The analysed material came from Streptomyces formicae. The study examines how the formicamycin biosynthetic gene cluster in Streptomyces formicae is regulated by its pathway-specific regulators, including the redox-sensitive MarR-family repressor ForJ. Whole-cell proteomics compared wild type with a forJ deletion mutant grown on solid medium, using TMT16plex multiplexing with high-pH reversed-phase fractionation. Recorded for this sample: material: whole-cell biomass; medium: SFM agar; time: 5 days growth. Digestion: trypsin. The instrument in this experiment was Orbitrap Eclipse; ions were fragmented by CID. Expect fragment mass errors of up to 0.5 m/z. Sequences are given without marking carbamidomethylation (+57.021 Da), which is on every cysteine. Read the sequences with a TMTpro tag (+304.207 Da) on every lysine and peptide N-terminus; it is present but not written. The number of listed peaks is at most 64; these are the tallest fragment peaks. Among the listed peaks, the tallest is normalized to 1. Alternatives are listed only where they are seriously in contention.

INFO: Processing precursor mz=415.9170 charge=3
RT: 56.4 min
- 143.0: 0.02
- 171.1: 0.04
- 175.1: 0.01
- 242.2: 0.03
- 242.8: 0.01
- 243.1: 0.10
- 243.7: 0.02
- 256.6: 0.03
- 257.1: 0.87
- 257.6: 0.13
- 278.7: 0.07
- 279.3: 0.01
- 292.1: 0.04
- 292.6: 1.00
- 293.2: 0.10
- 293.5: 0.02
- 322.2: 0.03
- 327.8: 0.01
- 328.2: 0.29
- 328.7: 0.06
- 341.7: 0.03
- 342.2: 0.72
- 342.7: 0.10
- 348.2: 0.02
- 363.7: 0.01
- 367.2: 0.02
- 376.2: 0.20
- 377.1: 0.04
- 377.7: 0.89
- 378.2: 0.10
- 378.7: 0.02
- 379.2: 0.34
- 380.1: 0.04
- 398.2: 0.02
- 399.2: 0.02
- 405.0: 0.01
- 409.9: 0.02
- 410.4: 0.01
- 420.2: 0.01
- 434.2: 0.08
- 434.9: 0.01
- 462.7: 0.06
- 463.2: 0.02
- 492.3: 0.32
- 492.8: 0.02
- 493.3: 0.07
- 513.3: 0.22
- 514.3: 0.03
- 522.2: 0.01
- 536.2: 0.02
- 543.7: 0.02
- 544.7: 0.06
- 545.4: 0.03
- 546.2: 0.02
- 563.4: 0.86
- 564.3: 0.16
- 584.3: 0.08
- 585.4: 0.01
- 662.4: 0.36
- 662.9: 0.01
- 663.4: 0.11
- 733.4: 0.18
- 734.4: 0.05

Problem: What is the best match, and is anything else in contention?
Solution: AHAVALGFR
Assignment confidence: 0.99
Alternatives: none close

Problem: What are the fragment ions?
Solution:
322.2 y2 +FR
379.2 y3 +G
492.3 y4 +L
563.4 y5 +A
662.4 y6 +V
733.4 y7 +A
376.2 b1 +A
513.3 b2 +H
257.1 b2(2+)
584.3 b3 +A
292.6 b3(2+)
342.2 b4(2+) +V
377.7 b5(2+) +A
434.2 b6(2+) +L
462.7 b7(2+) +G
377.1 b1 13C
380.1 y3 13C
514.3 b2 13C
564.3 y5 13C
585.4 b3 13C
734.4 y7 13C

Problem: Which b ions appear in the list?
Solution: b1, b2, b3, b4, b5, b6 and b7.

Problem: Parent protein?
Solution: DNA-binding response regulator, LuxR family (KY5_4856, A0A291QEG1), residues 190 to 198.